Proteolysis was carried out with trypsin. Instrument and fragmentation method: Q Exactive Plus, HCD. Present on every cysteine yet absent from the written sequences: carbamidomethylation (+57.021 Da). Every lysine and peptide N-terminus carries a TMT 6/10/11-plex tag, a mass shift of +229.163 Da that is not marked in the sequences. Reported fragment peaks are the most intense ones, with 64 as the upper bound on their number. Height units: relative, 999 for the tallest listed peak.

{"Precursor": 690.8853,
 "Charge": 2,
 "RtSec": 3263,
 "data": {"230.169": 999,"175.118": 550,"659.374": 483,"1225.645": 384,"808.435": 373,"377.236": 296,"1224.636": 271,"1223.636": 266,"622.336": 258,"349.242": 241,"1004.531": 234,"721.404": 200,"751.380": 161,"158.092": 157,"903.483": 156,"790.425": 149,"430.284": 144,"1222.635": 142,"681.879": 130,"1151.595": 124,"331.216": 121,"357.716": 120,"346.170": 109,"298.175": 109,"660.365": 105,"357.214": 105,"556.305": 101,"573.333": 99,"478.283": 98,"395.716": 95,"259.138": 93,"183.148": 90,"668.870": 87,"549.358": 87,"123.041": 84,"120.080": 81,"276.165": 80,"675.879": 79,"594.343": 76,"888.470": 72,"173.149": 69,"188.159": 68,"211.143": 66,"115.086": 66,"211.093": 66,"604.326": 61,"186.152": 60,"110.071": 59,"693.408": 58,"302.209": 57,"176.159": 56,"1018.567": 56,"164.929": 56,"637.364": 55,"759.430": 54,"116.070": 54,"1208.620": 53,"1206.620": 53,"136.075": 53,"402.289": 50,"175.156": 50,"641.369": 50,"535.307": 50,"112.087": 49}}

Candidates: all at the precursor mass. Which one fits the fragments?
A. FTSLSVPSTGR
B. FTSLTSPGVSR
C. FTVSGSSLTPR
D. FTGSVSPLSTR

The answer is D. Counting the matched b and y ions gives 6 for A, 5 for B, 9 for C and 14 for D.

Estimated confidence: 0.99
Labelled peaks: y1 (175.118); y2 (276.165); y5 (573.333); y6 (660.365); y7 (759.430); y9 (903.483); y10 (1004.531); b1 (377.236); b2 (478.283); b3 (535.307); b4 (622.336); b5 (721.404); b6 (808.435); b8 (1018.567); y1-NH3 (158.092); y2-NH3 (259.138); y3-NH3 (346.170); y5-NH3 (556.305); b4-H2O (604.326); b6-H2O (790.425); a1 (349.242); a4 (594.343); a5 (693.408); precursor-H2O²⁺ (681.879); internal PL-CO (183.148); internal PL (211.143); internal SPL (298.175); imm(R-NH3) (112.087); imm(F) (120.080); cleaved tag (230.169)